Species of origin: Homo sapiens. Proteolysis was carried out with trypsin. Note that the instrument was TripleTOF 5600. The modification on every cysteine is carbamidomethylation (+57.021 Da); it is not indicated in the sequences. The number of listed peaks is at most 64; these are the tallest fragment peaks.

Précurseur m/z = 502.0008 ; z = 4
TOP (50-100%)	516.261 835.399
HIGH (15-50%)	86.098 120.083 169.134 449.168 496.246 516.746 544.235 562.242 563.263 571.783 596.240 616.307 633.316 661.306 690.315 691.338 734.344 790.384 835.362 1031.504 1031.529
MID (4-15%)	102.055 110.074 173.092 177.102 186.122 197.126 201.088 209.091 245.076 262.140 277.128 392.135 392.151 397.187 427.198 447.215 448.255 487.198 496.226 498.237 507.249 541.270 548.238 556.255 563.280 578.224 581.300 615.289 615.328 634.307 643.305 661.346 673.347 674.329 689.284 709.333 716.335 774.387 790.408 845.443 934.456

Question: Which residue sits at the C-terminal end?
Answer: K (lysine).

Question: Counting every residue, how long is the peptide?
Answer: 18 residues long.

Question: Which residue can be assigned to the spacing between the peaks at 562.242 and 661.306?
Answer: The difference is 99.064, which corresponds to valine (V), residue mass 99.068.

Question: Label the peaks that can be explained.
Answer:
  86.098 immonium L/I
  102.055 immonium E
  110.074 immonium H
  120.083 immonium F
  169.134 int(PV-CO)
  173.092 int(AE-CO)
  197.126 int(PV)
  201.088 int(AE)
  245.076 int(ED)
  262.140 y(2)+
  447.215 b(4)+
  449.168 int(GFED)
  496.246 y(4)+
  507.249 y(9)-H2O++
  516.261 y(9)++
  544.235 b(5)-H2O+
  562.242 b(5)+
  563.280 y(15)+++
  571.783 y(10)-H2O++
  615.289 y(5)-H2O+
  616.307 y(11)++
  643.305 b(6)-H2O+
  661.306 b(6)+
  716.335 y(6)-H2O+
  734.344 y(6)+
  835.399 y(7)+
  845.443 b(8)+
  934.456 y(8)+
  1031.504 y(9)+

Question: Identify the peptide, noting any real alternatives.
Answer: LGFEDVIAEPVTTHSFDK
Chance of being right: 99%